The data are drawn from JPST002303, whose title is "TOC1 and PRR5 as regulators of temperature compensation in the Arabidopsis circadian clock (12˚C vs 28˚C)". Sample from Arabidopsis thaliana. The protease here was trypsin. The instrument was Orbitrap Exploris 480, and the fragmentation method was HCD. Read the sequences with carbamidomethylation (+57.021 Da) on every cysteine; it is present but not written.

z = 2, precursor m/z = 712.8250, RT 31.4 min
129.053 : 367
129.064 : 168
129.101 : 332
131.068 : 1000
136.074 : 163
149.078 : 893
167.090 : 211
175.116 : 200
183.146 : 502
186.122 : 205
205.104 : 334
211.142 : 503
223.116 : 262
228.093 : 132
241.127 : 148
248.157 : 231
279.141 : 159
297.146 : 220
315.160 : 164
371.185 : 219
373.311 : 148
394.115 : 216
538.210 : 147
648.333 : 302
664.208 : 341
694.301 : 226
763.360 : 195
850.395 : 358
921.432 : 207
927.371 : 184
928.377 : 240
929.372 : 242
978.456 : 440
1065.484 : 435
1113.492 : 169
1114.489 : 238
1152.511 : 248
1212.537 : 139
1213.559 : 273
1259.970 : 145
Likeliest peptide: GAGSSSGASDSSLWR
ID confidence: 99%
Mods: none
Elemental formula: C57H89N19O24
Precursor mass error: +1.9 ppm
Backbone bonds with an ion: 9 of 14
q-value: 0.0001
Order taken from the database: G1-A2, G3-S4, S11-W14
Ions assigned:
  129.064 b2
  175.116 y1
  648.333 y5
  763.360 y6
  850.395 y7
  921.432 y8
  978.456 y9
  1065.484 y10
  1152.511 y11